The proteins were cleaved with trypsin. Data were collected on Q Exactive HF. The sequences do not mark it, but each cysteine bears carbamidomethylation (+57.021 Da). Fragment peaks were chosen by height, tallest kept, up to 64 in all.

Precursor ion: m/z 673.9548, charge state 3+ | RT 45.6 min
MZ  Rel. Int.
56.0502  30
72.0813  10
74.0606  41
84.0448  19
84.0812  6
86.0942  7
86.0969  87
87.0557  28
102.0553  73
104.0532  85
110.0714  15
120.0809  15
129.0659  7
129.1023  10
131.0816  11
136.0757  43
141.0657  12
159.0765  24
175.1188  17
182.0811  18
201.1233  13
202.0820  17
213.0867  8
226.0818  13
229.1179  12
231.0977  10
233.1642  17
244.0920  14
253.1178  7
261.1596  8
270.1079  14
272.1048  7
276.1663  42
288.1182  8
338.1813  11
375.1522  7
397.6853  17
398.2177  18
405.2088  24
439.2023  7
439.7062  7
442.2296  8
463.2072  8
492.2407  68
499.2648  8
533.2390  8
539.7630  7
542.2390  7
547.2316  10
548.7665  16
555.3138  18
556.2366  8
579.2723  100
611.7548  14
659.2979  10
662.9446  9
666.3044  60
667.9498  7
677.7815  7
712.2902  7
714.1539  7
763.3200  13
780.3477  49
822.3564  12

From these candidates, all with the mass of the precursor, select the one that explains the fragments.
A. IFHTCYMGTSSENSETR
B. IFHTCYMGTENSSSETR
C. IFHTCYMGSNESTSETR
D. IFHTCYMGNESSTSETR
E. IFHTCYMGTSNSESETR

B, which is IFHTCYMGTENSSSETR.

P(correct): 0.99
Assignments: [(74.0606, "immonium T"), (84.0448, "immonium E-18"), (86.0969, "immonium L/I"), (87.0557, "immonium N"), (102.0553, "immonium E"), (104.0532, "immonium M"), (110.0714, "immonium H"), (120.0809, "immonium F"), (131.0816, "internal GT-28"), (136.0757, "immonium Y"), (141.0657, "internal GT-18"), (159.0765, "internal GT"), (175.1188, "y1"), (202.0820, "internal NS"), (213.0867, "internal TE-18"), (226.0818, "internal EN-18"), (231.0977, "internal TE"), (233.1642, "a2"), (244.0920, "internal EN"), (261.1596, "b2"), (270.1079, "internal GTE-18"), (276.1663, "y2"), (288.1182, "internal GTE"), (398.2177, "b3"), (405.2088, "y3"), (492.2407, "y4"), (499.2648, "b4"), (547.2316, "b9-18^2"), (556.2366, "b9^2"), (579.2723, "y5"), (611.7548, "b10-18^2"), (659.2979, "b5"), (666.3044, "y6"), (667.9498, "parent-18^3"), (677.7815, "b11^2"), (712.2902, "b12-18^2"), (763.3200, "y7-17"), (780.3477, "y7"), (822.3564, "b6")]